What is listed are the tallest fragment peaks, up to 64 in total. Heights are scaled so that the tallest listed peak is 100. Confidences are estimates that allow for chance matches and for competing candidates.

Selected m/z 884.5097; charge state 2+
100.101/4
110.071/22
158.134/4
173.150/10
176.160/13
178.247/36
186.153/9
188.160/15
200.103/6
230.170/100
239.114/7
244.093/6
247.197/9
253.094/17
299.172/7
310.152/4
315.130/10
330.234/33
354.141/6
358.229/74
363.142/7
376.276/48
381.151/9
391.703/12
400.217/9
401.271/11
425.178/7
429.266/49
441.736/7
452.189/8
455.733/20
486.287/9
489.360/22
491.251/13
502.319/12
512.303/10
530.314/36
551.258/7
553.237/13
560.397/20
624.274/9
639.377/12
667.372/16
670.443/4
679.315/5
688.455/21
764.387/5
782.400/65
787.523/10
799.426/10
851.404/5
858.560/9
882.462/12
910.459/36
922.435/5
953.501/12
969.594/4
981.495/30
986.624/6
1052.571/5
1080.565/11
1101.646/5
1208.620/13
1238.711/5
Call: [+229.1629]-QATHDQAVQALK[+229.1629]
Confidence in the match: high
Intensity explained: 81%; Bond coverage: 11 of 11; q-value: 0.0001; From protein: Beta-2-syntrophin (SNTB2, Q13425); Measured neutral mass: 1767.005 Da
Explained peaks: Imm-H = 110.071 | int. QA = 200.103 | intact tag = 230.170 | int. TH = 239.114 | int. DQ = 244.093 | int. HD = 253.094 | int. QAV = 299.172 | int. ATH = 310.152 | int. DQA = 315.130 | a1 = 330.234 | int. THD = 354.141 | b1 = 358.229 | y1 = 376.276 | int. HDQ = 381.151 | a2 = 401.271 | int. ATHD = 425.178 | b2 = 429.266 | int. HDQA = 452.189 | b6^2 = 455.733 | y2 = 489.360 | b7^2 = 491.251 | a3 = 502.319 | b3-H2O = 512.303 | b3 = 530.314 | y3 = 560.397 | a4 = 639.377 | b4 = 667.372 | y4-H2O = 670.443 | y4 = 688.455 | b5-H2O = 764.387 | b5 = 782.400 | y5 = 787.523 | y6 = 858.560 | a6 = 882.462 | b6 = 910.459 | a7 = 953.501 | y7-NH3 = 969.594 | b7 = 981.495 | y7 = 986.624 | a8 = 1052.571 | b8 = 1080.565 | y8 = 1101.646 | b9 = 1208.620 | y9 = 1238.711

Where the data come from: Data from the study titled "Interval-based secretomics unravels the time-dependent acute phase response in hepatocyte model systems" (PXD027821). Taxon: Homo sapiens. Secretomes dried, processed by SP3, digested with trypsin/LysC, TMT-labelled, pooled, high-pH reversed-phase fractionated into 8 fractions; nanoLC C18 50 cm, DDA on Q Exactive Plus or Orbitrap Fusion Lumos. The sample: material: secretome (cell culture supernatant). The protease here was trypsin.